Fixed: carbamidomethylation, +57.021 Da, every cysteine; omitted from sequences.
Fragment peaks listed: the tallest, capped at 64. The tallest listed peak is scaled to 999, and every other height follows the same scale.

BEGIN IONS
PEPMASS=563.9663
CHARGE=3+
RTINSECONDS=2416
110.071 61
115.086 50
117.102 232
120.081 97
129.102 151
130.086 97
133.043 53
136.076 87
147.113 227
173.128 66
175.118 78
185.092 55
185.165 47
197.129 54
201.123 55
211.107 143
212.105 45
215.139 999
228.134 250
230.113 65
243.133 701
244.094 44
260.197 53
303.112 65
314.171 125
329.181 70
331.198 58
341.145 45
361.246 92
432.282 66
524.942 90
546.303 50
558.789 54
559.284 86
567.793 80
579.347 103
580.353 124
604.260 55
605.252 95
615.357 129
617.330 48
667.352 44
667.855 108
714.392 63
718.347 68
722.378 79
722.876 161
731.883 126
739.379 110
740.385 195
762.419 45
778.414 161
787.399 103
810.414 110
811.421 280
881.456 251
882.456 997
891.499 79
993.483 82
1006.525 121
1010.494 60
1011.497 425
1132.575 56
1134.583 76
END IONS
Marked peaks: -
Putative peptide: unidentified

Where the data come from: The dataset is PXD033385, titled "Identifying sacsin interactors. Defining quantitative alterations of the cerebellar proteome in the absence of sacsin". The study's record names Homo sapiens and Mus musculus. The study asks what sacsin, the protein lost in the neurodegenerative ataxia ARSACS, does in neurons. Endogenous sacsin was immunoprecipitated from SH-SY5Y cells differentiated into neurons, with SACS knockout cells as the negative control, to find its interactors. Label-free proteomics compared cerebella of 5-month-old Sacs knockout and wild-type mice (3 each, each injected twice). Conditions of this sample: strain: C57BL/6; material: cerebellum; genotype: Sacs knockout; extract: whole tissue lysate (8 M urea); method: Orbitrap Exploris 480. The protease used was trypsin. The fragments were produced by HCD.